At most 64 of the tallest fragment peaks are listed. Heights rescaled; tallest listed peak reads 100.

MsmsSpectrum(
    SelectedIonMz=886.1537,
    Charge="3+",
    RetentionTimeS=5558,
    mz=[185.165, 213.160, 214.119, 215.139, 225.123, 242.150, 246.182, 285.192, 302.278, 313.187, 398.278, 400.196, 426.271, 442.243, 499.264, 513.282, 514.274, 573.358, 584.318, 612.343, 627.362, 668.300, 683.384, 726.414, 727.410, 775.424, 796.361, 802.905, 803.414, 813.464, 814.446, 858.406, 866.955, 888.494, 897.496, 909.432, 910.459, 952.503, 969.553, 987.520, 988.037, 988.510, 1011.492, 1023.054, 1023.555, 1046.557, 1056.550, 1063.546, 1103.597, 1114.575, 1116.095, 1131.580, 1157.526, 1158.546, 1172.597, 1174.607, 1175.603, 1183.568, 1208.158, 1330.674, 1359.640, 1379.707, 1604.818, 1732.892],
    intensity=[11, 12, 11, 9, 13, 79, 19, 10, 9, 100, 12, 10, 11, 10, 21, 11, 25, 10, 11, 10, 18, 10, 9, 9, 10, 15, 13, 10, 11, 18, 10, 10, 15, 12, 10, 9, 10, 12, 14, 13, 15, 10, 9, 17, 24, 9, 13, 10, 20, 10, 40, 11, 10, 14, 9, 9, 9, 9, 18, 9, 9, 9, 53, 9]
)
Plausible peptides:
  LQAIWAAAVKPEGFAGSALSDVLDVK, almost certain, 99%
Chemical formula: C122H194N30O36 | Calculated monoisotopic mass: 2655.4272 Da | Mass error: +4.5 ppm | Protein match: RHD3b, RHD3/Sey1 family GTPase involved in the ER-to-Golgi traffic (RHD3b, D7FSH8) | Residues: 188-213
Peak assignments:
313.187 b(3)
242.150 b(2)
1604.818 y(16)
1116.095 y(22)^2
1023.555 y(21)^2 M+1
499.264 internal QAIW
1103.597 y(11)
246.182 y(2)
1208.158 y(24)^2
1023.054 y(21)^2
775.424 y(7)
866.955 y(17)^2
225.123 b(2)-NH3
987.520 y(20)^2
213.160 internal VL
888.494 y(8)
398.278 a(4)
185.165 internal VL-CO
214.119 internal AAA
426.271 b(4)
285.192 a(3)
612.343 b(5)
442.243 internal AIWA
400.196 internal WAAA
573.358 y(5)
802.905 y(16)^2
683.384 b(6)
1046.557 y(10)
1732.892 y(17)

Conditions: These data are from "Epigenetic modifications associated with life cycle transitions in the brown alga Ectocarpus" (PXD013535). Sample organism: Ectocarpus siliculosus. Proteolysis: trypsin. Fragment spectra were generated by HCD and measured on Q Exactive HF-X.